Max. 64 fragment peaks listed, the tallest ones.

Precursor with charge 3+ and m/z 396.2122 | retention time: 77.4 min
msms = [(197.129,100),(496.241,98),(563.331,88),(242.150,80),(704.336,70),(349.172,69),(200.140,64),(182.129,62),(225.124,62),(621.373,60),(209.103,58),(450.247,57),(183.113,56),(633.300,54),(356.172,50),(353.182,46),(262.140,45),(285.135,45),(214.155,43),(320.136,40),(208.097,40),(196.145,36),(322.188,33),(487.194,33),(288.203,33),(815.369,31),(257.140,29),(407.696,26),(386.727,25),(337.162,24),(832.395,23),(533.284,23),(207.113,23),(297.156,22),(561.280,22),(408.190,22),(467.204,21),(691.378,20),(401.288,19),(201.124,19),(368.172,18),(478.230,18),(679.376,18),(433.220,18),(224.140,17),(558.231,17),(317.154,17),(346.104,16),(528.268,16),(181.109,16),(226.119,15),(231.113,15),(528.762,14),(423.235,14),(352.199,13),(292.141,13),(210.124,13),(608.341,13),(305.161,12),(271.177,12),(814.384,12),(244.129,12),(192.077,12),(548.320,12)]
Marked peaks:
y2 +DK: 262.140
y3 +S: 349.172
y4 +F: 496.241
y5 +H: 633.300
y5++: 317.154
y6 +A: 704.336
y7 +Q: 832.395
b2 +LQ: 242.150
y2-H2O: 244.129
y4-H2O: 478.230
y7-H2O: 814.384
y7-NH3: 815.369
y7-H2O++: 407.696
y7-NH3++: 408.190
y9-H2O++: 528.268
y9-NH3++: 528.762
b2-H2O: 224.140
b2-NH3: 225.124
a2: 214.155
int(QAH): 337.162
int(AHF): 356.172
int(LQAH): 450.247
int(HFSD): 487.194
Peptide call: LQLQAHFSDK (confidence 99%)
Formula: C53H83N15O16
Calculated monoisotopic mass: 1185.6142 Da
Share of listed intensity explained: 42%
Source protein: Trigger factor (tig, Q8KB57)
Location: 267-276

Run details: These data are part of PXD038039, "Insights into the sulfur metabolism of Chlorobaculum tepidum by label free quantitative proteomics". The sample was taken from Chlorobaculum tepidum TLS. Sample details: material: whole cell lysate; time: 20 hours post incubation. Proteolysis was carried out with trypsin. Fragmentation by HCD.